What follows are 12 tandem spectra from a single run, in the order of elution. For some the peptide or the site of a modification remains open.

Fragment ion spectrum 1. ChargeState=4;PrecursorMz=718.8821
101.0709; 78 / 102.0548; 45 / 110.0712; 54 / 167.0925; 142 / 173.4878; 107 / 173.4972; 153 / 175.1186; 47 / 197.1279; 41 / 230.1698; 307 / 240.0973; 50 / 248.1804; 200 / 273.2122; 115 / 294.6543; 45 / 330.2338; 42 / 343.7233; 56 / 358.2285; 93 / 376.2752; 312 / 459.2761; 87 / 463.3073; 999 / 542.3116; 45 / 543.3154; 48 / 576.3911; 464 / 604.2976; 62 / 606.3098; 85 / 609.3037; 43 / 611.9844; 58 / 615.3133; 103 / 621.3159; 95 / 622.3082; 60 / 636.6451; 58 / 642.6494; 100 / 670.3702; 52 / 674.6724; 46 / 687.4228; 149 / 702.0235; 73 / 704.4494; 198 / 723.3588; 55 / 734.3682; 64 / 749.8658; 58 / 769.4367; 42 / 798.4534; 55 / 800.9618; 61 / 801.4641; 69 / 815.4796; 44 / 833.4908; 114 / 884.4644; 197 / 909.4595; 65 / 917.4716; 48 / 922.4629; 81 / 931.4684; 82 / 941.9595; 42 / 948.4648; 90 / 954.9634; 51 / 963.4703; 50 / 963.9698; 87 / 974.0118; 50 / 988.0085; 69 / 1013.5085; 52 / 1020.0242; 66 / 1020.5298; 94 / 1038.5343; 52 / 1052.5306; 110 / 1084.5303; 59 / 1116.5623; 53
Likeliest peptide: [TMT6plex]-FQEGQEEERLALETALMYGAK[TMT6plex] as its M+1 isotope
Estimated confidence: 0.35
Other contenders: other 0.65
Precursor neutral mass: 2871.499 Da (M+1 peak)
Peak assignments:
| m/z | ion |
|---|---|
| 101.0709 | Q immonium |
| 102.0548 | E immonium |
| 230.1698 | whole tag |
| 376.2752 | y1 |
| 542.3116 | y8++ |
| 798.4534 | y5 |
| 833.4908 | y13++ |
| 948.4648 | b6 |

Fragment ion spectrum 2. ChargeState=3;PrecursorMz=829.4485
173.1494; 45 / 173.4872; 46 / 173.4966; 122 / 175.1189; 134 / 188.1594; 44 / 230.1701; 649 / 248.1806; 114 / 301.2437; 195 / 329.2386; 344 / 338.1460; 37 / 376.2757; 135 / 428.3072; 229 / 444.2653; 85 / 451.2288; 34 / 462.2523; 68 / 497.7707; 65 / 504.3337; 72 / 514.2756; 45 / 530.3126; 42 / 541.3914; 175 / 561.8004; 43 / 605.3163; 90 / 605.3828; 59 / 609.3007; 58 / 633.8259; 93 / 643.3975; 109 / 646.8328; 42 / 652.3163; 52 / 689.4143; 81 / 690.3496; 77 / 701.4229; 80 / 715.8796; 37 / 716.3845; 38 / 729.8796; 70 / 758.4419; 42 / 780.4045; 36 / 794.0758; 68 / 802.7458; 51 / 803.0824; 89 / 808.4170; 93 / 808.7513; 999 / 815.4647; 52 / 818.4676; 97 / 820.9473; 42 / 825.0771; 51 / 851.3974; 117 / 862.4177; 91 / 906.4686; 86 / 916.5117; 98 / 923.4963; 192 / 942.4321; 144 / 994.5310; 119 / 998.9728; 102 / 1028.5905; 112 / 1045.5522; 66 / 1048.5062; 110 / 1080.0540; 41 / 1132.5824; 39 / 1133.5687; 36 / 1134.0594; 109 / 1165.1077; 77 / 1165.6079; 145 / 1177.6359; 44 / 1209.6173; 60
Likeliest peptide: [TMT6plex]-VDEYDYSK[TMT6plex]PIQ[Deamidated]GQQK[TMT6plex]
Estimated confidence: 0.95
Elemental formula: C103[13C]12H179N22[15N]3O35
Calculated mass: 2485.3309 Da
Precursor error: -2.9 ppm
Explained intensity: 27%
Precursor neutral mass: 2485.324 Da
Peak assignments:
| m/z | ion |
|---|---|
| 230.1701 | whole tag |
| 301.2437 | a1 |
| 329.2386 | b1 |
| 376.2757 | y1 |
| 444.2653 | b2 |
| 504.3337 | y2 |
| 689.4143 | y4 |
| 729.8796 | b8++ |
| 851.3974 | b5 |
| 1028.5905 | y7 |

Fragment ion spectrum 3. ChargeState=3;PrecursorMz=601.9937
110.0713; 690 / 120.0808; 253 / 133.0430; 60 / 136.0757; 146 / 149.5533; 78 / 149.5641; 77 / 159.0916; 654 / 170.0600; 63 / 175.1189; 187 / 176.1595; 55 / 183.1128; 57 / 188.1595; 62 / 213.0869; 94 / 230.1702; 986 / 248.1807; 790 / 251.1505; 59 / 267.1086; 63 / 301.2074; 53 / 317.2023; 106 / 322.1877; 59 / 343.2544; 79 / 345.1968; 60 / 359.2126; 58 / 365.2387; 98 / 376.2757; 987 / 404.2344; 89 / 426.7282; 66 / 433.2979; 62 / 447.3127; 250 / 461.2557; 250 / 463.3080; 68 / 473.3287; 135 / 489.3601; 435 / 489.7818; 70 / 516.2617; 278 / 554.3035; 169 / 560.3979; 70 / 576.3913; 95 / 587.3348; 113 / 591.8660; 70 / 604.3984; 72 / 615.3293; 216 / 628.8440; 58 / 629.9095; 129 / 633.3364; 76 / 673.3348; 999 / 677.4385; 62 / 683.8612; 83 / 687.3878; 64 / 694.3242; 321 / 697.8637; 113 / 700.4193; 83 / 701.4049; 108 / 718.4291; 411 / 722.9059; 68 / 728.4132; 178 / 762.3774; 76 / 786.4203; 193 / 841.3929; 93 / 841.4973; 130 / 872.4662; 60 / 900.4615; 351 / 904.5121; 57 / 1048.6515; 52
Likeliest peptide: [TMT6plex]-SSGPDLNWNN[Deamidated]LK[TMT6plex]
Estimated confidence: 0.95
Elemental formula: C74[13C]8H128N18[15N]2O25
Calculated mass: 1802.9569 Da
Precursor error: +1.3 ppm
Explained intensity: 48%
Precursor neutral mass: 1802.959 Da
Peak assignments:
| m/z | ion |
|---|---|
| 159.0916 | W immonium |
| 213.0869 | int. PD |
| 230.1702 | whole tag |
| 317.2023 | b1 |
| 376.2757 | y1 |
| 404.2344 | b2 |
| 461.2557 | b3 |
| 489.3601 | y2 |
| 673.3348 | b5 |
| 700.4193 | y4-H2O |
| 701.4049 | y4-NH3 |
| 718.4291 | y4 |
| 786.4203 | b6 |
| 872.4662 | a7 |
| 900.4615 | b7 |
| 904.5121 | y5 |

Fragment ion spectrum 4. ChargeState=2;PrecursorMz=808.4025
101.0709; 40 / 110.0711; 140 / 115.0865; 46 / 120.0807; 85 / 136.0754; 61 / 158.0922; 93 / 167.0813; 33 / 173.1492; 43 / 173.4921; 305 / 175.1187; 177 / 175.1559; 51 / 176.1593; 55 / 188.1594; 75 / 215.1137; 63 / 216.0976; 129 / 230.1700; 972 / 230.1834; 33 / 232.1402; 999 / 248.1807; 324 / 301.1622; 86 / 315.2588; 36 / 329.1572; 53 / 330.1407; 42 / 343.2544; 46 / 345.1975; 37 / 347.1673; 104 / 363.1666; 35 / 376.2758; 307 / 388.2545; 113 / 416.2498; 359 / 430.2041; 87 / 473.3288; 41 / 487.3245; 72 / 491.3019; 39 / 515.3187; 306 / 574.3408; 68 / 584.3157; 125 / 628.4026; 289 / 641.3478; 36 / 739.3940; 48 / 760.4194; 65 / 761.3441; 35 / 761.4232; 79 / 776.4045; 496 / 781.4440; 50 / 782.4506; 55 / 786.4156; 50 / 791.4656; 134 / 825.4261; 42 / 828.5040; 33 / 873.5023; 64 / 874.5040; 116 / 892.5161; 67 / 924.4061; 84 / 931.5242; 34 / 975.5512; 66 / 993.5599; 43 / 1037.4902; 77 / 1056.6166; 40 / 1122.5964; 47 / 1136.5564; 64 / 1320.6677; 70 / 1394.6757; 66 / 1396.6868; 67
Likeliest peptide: [TMT6plex]-WVIYTTEM[Oxidation]N[Deamidated]GR
Estimated confidence: 0.99
Elemental formula: C69[13C]4H111N16[15N]O22S
Calculated mass: 1614.7915 Da
Precursor error: -0.6 ppm
Explained intensity: 64%
Precursor neutral mass: 1614.790 Da
Peak assignments:
| m/z | ion |
|---|---|
| 136.0754 | Y immonium |
| 158.0922 | y1-NH3 |
| 175.1187 | y1 |
| 215.1137 | y2-NH3 |
| 230.1700 | whole tag |
| 232.1402 | y2 |
| 329.1572 | y3-H2O |
| 330.1407 | y3-NH3 |
| 347.1673 | y3 |
| 388.2545 | a1 |
| 416.2498 | b1 |
| 430.2041 | y4-CH4SO |
| 487.3245 | a2 |
| 515.3187 | b2 |
| 628.4026 | b3 |
| 761.3441 | y7-CH4SO |
| 776.4045 | prec-CH4SO++ |
| 791.4656 | b4 |
| 874.5040 | b5-H2O |
| 892.5161 | b5 |
| 924.4061 | y8-CH4SO |
| 975.5512 | b6-H2O |
| 993.5599 | b6 |
| 1037.4902 | y9-CH4SO |
| 1122.5964 | b7 |
| 1136.5564 | y10-CH4SO |
| 1320.6677 | b9-CH4SO |

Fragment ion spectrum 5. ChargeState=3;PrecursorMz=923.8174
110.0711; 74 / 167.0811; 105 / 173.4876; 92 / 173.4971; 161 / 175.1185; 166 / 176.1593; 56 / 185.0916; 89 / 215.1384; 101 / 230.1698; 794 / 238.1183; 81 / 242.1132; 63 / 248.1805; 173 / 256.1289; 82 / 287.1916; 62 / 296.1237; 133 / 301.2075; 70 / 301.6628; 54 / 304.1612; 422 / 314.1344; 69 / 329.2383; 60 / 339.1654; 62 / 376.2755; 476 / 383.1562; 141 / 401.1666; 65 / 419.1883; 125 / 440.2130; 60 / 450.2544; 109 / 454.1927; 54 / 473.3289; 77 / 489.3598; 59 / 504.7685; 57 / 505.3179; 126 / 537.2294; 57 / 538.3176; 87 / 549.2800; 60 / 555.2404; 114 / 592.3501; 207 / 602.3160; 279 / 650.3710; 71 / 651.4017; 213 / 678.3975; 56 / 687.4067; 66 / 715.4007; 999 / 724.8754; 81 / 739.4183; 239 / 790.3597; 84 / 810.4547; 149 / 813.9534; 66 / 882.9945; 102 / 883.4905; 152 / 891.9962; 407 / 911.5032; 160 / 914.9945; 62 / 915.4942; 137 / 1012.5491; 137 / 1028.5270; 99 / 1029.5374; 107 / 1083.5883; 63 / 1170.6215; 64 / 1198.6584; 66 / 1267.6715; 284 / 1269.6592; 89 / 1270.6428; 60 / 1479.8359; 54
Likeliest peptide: [TMT6plex]-GPM[Oxidation]ALPSESATLTPSATTAFSEK[TMT6plex] as its M+1 isotope
Estimated confidence: 0.85
Other contenders: [TMT6plex]-GP[Oxidation]MALPSESATLTPSATTAFSEK[TMT6plex] as its M+1 isotope 0.10
Elemental formula: C115[13C]8H200N26[15N]2O41S
Calculated mass: 2767.4356 Da
Explained intensity: 55%
Precursor neutral mass: 2768.430 Da (M+1 peak)
Peak assignments under the best match:
| m/z | ion |
|---|---|
| 230.1698 | whole tag |
| 238.1183 | int. PSA-H2O |
| 256.1289 | int. PSA |
| 287.1916 | b1 |
| 296.1237 | int. PSE-H2O |
| 314.1344 | int. PSE |
| 376.2755 | y1 |
| 401.1666 | int. PSES |
| 505.3179 | y2 |
| 538.3176 | b4-CH4SO |
| 592.3501 | y3 |
| 602.3160 | b4 |
| 651.4017 | b5-CH4SO |
| 687.4067 | a5 |
| 715.4007 | b5 |
| 739.4183 | y4 |
| 810.4547 | y5 |
| 911.5032 | y6 |
| 1012.5491 | y7 |
| 1028.5270 | b8 |
| 1029.5374 | b8 isotope |
| 1083.5883 | y8 |
| 1170.6215 | y9 |
| 1267.6715 | y10 |

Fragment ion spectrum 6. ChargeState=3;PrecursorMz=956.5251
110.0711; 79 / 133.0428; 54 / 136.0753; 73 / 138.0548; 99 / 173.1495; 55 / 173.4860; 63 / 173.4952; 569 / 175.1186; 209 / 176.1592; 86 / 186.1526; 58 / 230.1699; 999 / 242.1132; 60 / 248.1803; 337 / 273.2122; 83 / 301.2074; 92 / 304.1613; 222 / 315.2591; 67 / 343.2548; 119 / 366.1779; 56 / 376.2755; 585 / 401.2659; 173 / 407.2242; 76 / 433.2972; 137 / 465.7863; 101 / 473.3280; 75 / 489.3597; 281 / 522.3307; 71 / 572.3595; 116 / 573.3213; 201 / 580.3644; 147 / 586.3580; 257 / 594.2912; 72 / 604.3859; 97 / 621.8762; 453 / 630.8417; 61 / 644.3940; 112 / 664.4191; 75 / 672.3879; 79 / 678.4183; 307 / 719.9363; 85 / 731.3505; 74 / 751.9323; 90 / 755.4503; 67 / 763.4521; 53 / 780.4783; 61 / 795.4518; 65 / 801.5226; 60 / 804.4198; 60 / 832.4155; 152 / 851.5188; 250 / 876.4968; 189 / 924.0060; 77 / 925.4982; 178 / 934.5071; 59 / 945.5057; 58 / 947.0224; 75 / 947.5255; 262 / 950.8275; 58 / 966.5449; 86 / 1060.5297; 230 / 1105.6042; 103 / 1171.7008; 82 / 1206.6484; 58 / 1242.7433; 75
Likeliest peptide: [TMT6plex]-VK[TMT6plex]DELQALM[Oxidation]SATGTAGSQDIK[TMT6plex] as its M+1 isotope
Estimated confidence: 0.90
Elemental formula: C114[13C]12H215N28[15N]3O41S
Calculated mass: 2865.5726 Da
Explained intensity: 43%
Precursor neutral mass: 2866.553 Da (M+1 peak)
Peak assignments:
| m/z | ion |
|---|---|
| 230.1699 | whole tag |
| 376.2755 | y1 |
| 401.2659 | b3++ |
| 465.7863 | b4++ |
| 489.3597 | y2 |
| 522.3307 | b5++ |
| 586.3580 | b6++ |
| 604.3859 | y3 |
| 621.8762 | b7++ |
| 678.4183 | b8++ |
| 751.9323 | b9++ |
| 795.4518 | b10++ |
| 801.5226 | b3 |
| 876.4968 | y6 |
| 1105.6042 | y9 |
| 1171.7008 | b6 |
| 1206.6484 | y10 |
| 1242.7433 | b7 |

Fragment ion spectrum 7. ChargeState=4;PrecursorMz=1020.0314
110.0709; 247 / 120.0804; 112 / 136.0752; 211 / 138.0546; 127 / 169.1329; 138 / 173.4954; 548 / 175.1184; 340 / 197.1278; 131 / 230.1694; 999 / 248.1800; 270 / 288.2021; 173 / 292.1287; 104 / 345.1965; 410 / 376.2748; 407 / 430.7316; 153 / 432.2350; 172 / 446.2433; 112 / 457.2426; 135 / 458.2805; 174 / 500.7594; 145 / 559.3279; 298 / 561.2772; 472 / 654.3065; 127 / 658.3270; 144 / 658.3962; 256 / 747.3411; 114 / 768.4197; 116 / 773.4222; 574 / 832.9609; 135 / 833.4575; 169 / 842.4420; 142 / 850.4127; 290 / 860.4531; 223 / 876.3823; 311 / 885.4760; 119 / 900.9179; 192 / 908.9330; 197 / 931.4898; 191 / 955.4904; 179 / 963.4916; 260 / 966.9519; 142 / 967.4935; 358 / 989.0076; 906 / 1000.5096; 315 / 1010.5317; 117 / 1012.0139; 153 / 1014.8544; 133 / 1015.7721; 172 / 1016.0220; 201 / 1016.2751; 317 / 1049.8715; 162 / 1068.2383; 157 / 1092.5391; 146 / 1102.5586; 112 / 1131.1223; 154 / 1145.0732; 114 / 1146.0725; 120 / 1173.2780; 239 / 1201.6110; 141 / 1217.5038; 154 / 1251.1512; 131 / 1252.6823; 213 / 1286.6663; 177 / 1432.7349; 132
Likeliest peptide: [TMT6plex]-DLTVDSASPVYQAVIK[TMT6plex]N[Deamidated]QNK[TMT6plex]PEDEADEWAR
Estimated confidence: 0.95
Elemental formula: C170[13C]12H285N42[15N]3O60
Calculated mass: 4076.0947 Da
Precursor error: +0.4 ppm
Explained intensity: 48%
Precursor neutral mass: 4076.096 Da
Peak assignments:
| m/z | ion |
|---|---|
| 136.0752 | Y immonium |
| 175.1184 | y1 |
| 230.1694 | whole tag |
| 345.1965 | b1 |
| 432.2350 | y3 |
| 458.2805 | b2 |
| 559.3279 | b3 |
| 561.2772 | y4 |
| 658.3962 | b4 |
| 747.3411 | y6 |
| 773.4222 | b5 |
| 842.4420 | b6-H2O |
| 860.4531 | b6 |
| 876.3823 | y7 |
| 908.9330 | y13++ |
| 931.4898 | b7 |
| 1000.5096 | b8-H2O |
| 1015.7721 | prec-NH3++++ |
| 1016.0220 | prec-NH3++++ isotope |
| 1016.2751 | prec-NH3++++ 2nd isotope |
| 1131.1223 | b17++ |
| 1145.0732 | y15++ |
| 1201.6110 | y16++ |
| 1217.5038 | y10 |
| 1251.1512 | y17++ |
| 1286.6663 | y18++ |

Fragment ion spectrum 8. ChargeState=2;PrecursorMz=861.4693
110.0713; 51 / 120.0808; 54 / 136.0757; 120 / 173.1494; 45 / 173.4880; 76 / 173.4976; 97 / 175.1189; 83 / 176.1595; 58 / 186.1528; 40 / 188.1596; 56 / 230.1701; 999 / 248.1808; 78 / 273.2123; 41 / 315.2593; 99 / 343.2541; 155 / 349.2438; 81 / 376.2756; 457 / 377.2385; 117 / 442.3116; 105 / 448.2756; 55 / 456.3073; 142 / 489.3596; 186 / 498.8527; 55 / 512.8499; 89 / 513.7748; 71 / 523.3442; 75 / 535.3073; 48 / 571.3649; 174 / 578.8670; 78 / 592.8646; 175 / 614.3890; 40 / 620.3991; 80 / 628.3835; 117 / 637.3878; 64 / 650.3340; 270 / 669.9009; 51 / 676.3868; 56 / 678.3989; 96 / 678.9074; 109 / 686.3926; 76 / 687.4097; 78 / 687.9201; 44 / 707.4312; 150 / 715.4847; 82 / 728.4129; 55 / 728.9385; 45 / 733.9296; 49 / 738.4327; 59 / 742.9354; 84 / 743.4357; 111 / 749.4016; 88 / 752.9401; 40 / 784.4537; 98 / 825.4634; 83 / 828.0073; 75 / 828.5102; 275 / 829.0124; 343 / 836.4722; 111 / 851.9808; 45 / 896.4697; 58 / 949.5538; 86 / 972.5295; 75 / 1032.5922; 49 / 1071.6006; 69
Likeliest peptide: [TMT6plex]-FASDVFSTNFK[TMT6plex] as its M+1 isotope
Estimated confidence: 0.99
Elemental formula: C75[13C]8H123N15[15N]2O22
Calculated mass: 1719.9238 Da
Explained intensity: 37%
Precursor neutral mass: 1720.924 Da (M+1 peak)
Peak assignments:
| m/z | ion |
|---|---|
| 120.0808 | F immonium |
| 230.1701 | whole tag |
| 349.2438 | a1 |
| 376.2756 | y1 |
| 377.2385 | b1 |
| 448.2756 | b2 |
| 523.3442 | y2 |
| 535.3073 | b3 |
| 637.3878 | y3 |
| 650.3340 | b4 |
| 738.4327 | y4 |
| 749.4016 | b5 |
| 825.4634 | y5 |
| 896.4697 | b6 |
| 972.5295 | y6 |
| 1071.6006 | y7 |

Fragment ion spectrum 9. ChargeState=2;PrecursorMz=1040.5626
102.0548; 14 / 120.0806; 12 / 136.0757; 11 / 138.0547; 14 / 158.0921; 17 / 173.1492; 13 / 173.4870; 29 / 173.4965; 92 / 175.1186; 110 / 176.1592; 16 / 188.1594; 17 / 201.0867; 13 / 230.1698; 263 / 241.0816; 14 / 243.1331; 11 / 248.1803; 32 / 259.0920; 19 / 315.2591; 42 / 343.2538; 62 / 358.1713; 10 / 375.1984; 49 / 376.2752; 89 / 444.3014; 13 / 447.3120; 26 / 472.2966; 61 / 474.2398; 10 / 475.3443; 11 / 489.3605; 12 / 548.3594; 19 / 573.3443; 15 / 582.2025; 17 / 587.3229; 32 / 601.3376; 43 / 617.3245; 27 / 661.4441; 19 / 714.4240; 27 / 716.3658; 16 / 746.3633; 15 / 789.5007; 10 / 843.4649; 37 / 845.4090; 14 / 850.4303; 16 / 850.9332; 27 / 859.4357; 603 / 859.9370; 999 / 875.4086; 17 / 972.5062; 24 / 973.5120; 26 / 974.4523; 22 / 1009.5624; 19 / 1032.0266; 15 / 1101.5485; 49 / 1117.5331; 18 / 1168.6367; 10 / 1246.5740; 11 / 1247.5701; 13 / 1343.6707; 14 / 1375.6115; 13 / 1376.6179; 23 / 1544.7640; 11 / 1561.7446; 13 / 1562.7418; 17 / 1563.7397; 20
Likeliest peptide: [TMT6plex]-LEEEEISSEEISVK[TMT6plex] as its M+1 isotope
Estimated confidence: 0.99
Elemental formula: C84[13C]8H153N17[15N]2O34
Calculated mass: 2078.1036 Da
Explained intensity: 51%
Precursor neutral mass: 2079.111 Da (M+1 peak)
Peak assignments:
| m/z | ion |
|---|---|
| 102.0548 | E immonium |
| 230.1698 | whole tag |
| 241.0816 | int. EE-H2O |
| 243.1331 | int. EI |
| 259.0920 | int. EE |
| 315.2591 | a1 |
| 343.2538 | b1 |
| 376.2752 | y1 |
| 444.3014 | a2 |
| 472.2966 | b2 |
| 475.3443 | y2 |
| 573.3443 | a3 |
| 601.3376 | b3 |
| 859.9370 | y13-H2O++ |
| 972.5062 | b6 |
| 973.5120 | b6 isotope |

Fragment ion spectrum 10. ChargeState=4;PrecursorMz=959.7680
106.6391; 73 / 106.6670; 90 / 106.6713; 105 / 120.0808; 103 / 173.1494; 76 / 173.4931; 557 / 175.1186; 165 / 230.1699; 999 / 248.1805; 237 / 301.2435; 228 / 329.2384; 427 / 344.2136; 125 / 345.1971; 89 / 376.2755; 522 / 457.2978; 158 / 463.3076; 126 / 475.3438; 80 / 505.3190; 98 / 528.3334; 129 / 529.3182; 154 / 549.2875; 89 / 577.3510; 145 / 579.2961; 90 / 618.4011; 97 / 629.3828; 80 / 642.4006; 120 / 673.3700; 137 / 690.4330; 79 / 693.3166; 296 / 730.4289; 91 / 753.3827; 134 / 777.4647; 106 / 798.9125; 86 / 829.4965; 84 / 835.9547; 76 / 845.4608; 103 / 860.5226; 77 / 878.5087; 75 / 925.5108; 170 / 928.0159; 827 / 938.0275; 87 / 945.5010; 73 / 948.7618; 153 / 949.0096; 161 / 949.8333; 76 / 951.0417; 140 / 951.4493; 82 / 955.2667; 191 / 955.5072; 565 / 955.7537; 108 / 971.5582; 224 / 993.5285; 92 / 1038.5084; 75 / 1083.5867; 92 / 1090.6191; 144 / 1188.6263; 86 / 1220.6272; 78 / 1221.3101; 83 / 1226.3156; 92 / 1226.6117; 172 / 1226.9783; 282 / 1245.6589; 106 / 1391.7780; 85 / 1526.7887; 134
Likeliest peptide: [TMT6plex]-GIEILTDMSRPVELSDRDTLLNSATTSLNSK[TMT6plex] as its M+1 isotope
Estimated confidence: 0.90
Elemental formula: C157[13C]8H282N42[15N]2O57S
Calculated mass: 3834.0450 Da
Explained intensity: 37%
Precursor neutral mass: 3835.043 Da (M+1 peak)
Peak assignments:
| m/z | ion |
|---|---|
| 230.1699 | whole tag |
| 376.2755 | y1 |
| 463.3076 | y2 |
| 529.3182 | b3 |
| 577.3510 | y3 |
| 642.4006 | b4 |
| 673.3700 | b10++ |
| 690.4330 | y4 |
| 777.4647 | y5 |
| 835.9547 | b13++ |
| 878.5087 | y6 |
| 925.5108 | y15++ |
| 955.2667 | prec-NH3++++ |
| 955.5072 | y24+++ |
| 971.5582 | b7 |
| 993.5285 | b16++ |
| 1188.6263 | y20-NH3++ |
| 1245.6589 | y21++ |

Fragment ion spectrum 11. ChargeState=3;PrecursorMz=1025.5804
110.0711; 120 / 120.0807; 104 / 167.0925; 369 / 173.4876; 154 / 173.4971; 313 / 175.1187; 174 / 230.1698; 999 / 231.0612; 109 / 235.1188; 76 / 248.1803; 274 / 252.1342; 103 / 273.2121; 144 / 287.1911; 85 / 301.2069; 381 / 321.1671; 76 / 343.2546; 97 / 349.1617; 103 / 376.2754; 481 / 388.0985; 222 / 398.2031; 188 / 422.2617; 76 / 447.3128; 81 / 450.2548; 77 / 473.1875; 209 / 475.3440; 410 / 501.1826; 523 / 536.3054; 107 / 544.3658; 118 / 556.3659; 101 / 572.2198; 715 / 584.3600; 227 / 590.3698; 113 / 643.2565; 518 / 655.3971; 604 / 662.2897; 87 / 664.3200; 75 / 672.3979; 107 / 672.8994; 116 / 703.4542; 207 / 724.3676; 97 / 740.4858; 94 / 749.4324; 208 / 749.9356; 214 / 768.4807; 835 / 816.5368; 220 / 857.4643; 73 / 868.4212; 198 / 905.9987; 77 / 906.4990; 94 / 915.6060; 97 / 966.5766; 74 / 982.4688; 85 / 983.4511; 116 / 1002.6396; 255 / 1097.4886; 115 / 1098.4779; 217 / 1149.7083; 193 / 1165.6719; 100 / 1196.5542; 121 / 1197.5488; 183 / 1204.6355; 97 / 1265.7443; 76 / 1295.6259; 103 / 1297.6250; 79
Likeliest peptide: [TMT6plex]-APSVALPTAQVPTDPGH[Carbamidomethyl]FSVLLDVK[TMT6plex]
Estimated confidence: 0.75
Other contenders: other 0.25
Precursor neutral mass: 3073.719 Da
Peak assignments:
| m/z | ion |
|---|---|
| 110.0711 | H immonium |
| 120.0807 | F immonium |
| 230.1698 | whole tag |
| 273.2121 | a1 |
| 301.2069 | b1 |
| 349.1617 | int. PGH[Carbamidomethyl] |
| 376.2754 | y1 |
| 398.2031 | int. PTAQ |
| 475.3440 | y2 |
| 556.3659 | a4 |
| 584.3600 | b4 |
| 590.3698 | y3 |
| 655.3971 | b5 |
| 662.2897 | int. PTDPGH[Carbamidomethyl] |
| 672.3979 | y9++ |
| 672.8994 | y9++ isotope |
| 703.4542 | y4 |
| 740.4858 | a6 |
| 749.4324 | y11++ |
| 749.9356 | y11++ isotope |
| 768.4807 | b6 |
| 816.5368 | y5 |
| 857.4643 | y13++ |
| 905.9987 | y14++ |
| 906.4990 | y14++ isotope |
| 915.6060 | y6 |
| 966.5766 | b8 |
| 1002.6396 | y7 |
| 1149.7083 | y8 |
| 1165.6719 | b10 |

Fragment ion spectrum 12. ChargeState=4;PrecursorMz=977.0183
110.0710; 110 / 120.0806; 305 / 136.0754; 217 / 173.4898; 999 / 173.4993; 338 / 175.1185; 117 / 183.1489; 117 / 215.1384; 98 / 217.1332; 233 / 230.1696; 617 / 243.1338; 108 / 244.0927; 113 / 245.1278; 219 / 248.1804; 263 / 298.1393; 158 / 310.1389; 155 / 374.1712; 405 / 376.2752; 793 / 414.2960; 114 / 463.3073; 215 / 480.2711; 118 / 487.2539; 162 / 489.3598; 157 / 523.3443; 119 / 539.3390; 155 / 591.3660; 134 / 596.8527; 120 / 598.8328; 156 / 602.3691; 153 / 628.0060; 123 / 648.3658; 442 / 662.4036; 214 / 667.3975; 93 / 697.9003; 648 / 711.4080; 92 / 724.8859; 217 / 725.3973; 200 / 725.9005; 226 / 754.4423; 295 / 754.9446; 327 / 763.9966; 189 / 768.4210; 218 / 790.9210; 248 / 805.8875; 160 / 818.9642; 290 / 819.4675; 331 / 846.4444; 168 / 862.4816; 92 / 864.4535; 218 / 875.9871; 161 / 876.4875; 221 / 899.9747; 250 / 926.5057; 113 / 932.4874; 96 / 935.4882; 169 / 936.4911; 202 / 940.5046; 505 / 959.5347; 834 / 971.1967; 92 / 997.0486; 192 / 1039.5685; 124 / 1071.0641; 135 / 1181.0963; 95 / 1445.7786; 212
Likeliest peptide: [TMT6plex]-SAIRDNNPVVVLENELM[Oxidation]YGVPFELPAEAQSK[TMT6plex] as its M+1 isotope
Estimated confidence: 0.95
Elemental formula: C168[13C]8H281N41[15N]2O54S
Calculated mass: 3903.0494 Da
Explained intensity: 53%
Precursor neutral mass: 3904.044 Da (M+1 peak)
Peak assignments:
| m/z | ion |
|---|---|
| 120.0806 | F immonium |
| 136.0754 | Y immonium |
| 230.1696 | whole tag |
| 298.1393 | int. PAE |
| 374.1712 | int. PFE |
| 376.2752 | y1 |
| 463.3073 | y2 |
| 480.2711 | y7++ |
| 487.2539 | int. PFEL |
| 591.3660 | y3 |
| 598.8328 | b9++ |
| 648.3658 | b10++ |
| 662.4036 | y4 |
| 697.9003 | b11++ |
| 754.4423 | b12++ |
| 754.9446 | b12++ isotope |
| 818.9642 | b13++ |
| 819.4675 | b13++ isotope |
| 862.4816 | y6 |
| 875.9871 | b14++ |
| 876.4875 | b14++ isotope |
| 940.5046 | b15++ |
| 959.5347 | y7 |
| 997.0486 | b16++ |
| 1445.7786 | y11 |

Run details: The sample was taken from Sus scrofa domesticus. Sample details: strain: Large White; material: myocardial tissue. The proteins were cleaved with trypsin. Peptides were fragmented with HCD and the spectra were recorded on Orbitrap Fusion.